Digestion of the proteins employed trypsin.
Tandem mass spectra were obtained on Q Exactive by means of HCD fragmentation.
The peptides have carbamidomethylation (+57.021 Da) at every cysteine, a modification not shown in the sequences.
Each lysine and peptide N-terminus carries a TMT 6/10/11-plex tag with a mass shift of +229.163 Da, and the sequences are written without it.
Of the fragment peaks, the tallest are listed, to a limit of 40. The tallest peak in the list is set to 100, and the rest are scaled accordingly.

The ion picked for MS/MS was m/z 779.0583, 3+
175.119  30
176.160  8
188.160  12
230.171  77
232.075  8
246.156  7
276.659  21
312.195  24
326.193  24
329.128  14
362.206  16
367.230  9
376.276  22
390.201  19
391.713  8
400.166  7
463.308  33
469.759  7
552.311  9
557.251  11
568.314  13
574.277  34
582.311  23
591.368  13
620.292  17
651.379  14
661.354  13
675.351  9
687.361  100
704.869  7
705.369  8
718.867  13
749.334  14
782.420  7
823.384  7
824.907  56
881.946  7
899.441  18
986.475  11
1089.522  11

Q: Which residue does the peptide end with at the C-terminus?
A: R (arginine).

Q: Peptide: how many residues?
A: 16 residues in total.

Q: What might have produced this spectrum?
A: {"CTEEGKWSPDIPACAR": "99%"}

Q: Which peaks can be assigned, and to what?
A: 687.361 y6 | 230.171 tag ion | 824.907 b10++ | 574.277 y5 | 175.119 y1 | 582.311 b6++ | 390.201 b1 | 899.441 y8 | 620.292 b3 | 362.206 a1 | 749.334 b4 | 329.128 int PAC | 718.867 b8++ | 557.251 y5-NH3 | 986.475 y9 | 675.351 b7++ | 232.075 int AC | 400.166 int PACA | 246.156 y2

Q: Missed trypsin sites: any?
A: Total missed: 1 (after K6).

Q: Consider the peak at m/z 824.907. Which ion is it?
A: The ion b10++ gives the peak at m/z 824.907; it corresponds to the first 10 residues (CTEEGKWSPD), charge 2+.